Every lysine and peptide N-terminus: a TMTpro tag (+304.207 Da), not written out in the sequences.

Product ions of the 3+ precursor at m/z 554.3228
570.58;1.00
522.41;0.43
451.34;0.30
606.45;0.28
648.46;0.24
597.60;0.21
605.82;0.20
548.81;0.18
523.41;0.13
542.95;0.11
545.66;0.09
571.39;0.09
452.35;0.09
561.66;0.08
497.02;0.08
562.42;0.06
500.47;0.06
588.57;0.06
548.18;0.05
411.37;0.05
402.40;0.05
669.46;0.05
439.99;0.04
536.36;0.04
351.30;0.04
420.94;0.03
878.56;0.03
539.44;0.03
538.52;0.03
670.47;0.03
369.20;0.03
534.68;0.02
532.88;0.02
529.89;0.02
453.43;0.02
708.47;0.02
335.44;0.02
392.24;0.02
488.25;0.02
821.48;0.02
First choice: GSTGTLGNFAK - very high, 99%
Mods: only the fixed ones
Chemical formula: C61[13C]14H123N15[15N]4O22
Matched intensity: 58%
Bond coverage: 6 of 10
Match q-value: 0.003
Source protein: Small ribosomal subunit protein uS5 (RpS2, P31009)
Location: 211-221
Protein's organism: Drosophila melanogaster
Observed mass: 1659.947 Da
Residues the ladder does not order: G1-T5
Peak annotations:
451.34  y1
522.41  y2
669.46  y3
420.94  y5++
708.47  b5
821.48  b6
411.37  b6++
878.56  b7
439.99  b7++
497.02  b8++
570.58  b9++
605.82  b10++
561.66  b9-H2O++
452.35  y1 isotope
523.41  y2 isotope

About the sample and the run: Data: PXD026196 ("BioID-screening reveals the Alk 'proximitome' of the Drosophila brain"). The sample material stems from Drosophila melanogaster. Experimental condition: material: larval brain; extract: streptavidin pull-down of biotinylated proteins. Cleavage enzyme: trypsin. Acquired on Orbitrap Fusion Lumos with CID. The fragment scans are low resolution (about ±0.5 m/z).